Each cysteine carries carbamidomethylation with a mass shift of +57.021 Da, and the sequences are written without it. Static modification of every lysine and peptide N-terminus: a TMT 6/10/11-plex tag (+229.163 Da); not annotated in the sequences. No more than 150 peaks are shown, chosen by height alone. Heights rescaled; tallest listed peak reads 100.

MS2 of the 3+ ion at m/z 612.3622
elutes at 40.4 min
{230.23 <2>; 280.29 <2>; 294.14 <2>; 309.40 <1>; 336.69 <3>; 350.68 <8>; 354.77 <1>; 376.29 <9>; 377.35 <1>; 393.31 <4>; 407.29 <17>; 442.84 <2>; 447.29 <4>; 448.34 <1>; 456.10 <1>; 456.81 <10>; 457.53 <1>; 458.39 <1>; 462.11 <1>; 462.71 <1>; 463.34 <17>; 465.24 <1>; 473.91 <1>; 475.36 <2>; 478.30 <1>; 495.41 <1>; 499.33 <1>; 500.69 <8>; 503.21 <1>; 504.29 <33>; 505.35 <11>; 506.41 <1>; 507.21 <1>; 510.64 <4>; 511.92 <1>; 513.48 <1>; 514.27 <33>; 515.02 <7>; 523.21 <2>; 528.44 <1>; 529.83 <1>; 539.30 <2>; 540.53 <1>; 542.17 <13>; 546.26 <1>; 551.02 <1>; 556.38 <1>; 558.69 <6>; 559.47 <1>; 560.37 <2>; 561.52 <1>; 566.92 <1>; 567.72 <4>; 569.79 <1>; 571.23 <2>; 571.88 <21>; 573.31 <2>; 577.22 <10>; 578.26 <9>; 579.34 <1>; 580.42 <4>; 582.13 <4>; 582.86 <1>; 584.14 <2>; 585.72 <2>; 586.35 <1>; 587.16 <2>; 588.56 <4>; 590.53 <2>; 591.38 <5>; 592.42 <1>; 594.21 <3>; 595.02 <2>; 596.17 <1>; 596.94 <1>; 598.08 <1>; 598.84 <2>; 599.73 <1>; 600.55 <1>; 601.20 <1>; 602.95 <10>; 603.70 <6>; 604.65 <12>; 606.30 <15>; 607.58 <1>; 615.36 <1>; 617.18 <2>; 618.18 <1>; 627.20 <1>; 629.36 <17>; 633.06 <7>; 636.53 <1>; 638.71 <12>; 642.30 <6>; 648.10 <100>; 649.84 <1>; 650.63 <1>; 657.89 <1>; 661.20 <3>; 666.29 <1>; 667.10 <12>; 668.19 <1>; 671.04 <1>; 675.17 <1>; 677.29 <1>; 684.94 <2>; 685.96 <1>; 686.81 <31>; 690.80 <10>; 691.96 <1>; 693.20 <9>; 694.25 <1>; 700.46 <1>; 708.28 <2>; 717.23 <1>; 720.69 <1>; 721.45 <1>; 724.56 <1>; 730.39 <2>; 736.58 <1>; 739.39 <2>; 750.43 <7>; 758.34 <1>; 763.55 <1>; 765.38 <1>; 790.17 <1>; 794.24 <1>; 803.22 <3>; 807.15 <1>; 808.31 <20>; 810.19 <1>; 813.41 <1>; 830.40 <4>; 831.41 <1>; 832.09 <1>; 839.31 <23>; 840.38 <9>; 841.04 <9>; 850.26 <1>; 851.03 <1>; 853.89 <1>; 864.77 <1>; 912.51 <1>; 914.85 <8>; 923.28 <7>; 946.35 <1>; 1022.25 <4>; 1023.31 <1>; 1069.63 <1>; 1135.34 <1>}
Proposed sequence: KIIVDDDDSK (confidence 99%)
Mods: only the fixed ones; Formula: C72[13C]12H142N15[15N]3O26; Precursor mass error: -0.5 ppm; Cleavages seen: 9 of 9; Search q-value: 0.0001; Source protein: Maspardin (Spg21, Q9CQC8); Location: 21-30; Protein's organism: Mus musculus; Measured neutral mass: 1834.065 Da; Residues the ladder does not order: none
Annotated peaks:
b1^2+	294.14
b2^2+	350.68
y1	376.29
y1 isotope	377.35
b3^2+	407.29
b4^2+	456.81
y2	463.34
b5^2+	514.27
b6^2+	571.88
prec-18^3+	606.30
b7^2+	629.36
b8^2+	686.81
y4	693.20
y4 isotope	694.25
b9^2+	730.39
y5	808.31
y6	923.28

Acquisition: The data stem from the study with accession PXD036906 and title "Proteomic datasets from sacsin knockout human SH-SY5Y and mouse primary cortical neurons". Biological source: Mus musculus. Protein cleavage by trypsin. Frag. method: CID. The fragment scans are low resolution (about ±0.5 m/z).